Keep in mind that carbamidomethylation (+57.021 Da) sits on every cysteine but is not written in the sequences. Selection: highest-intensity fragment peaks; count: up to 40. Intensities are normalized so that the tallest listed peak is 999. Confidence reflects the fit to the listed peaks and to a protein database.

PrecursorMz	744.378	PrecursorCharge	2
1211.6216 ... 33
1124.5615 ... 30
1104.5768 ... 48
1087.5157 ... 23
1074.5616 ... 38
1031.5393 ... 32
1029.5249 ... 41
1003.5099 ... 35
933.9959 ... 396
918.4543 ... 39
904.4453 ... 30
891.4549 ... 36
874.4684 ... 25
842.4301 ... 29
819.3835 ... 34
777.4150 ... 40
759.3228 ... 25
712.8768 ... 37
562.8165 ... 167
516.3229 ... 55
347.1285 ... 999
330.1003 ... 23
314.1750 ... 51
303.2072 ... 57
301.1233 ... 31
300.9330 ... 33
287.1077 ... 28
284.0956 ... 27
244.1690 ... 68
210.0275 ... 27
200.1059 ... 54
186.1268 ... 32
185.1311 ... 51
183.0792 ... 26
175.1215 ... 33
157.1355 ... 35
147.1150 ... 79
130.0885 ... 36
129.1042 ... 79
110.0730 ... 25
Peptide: AQQELVDDEEALK (confidence 90%)
Mods: none; Chemical formula: C62H102N16O26; Intensity explained: 13%; Bonds covered: 5 of 12; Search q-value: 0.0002; Neutral mass: 1486.741 Da; Stretches of unproven order: A1-Q2, Q3-E4, D7-L12
Annotated peaks: 147.1150 is y1 | 129.1042 is y1-18 | 200.1059 is b2 | 918.4543 is y8 | 130.0885 is y1-17 | 819.3835 is y7 | 1031.5393 is y9 | 183.0792 is b2-17

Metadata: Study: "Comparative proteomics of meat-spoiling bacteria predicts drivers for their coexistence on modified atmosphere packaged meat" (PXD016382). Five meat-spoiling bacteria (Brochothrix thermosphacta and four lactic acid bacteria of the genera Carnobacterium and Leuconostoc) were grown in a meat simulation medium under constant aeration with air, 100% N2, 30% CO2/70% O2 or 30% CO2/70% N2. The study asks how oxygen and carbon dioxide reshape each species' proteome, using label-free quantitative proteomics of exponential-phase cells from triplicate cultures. Sample conditions: material: bacterial cells; medium: meat simulation medium; time: exponential growth phase. The peptides result from digestion with trypsin. Instrument and fragmentation method: Q Exactive HF-X, HCD.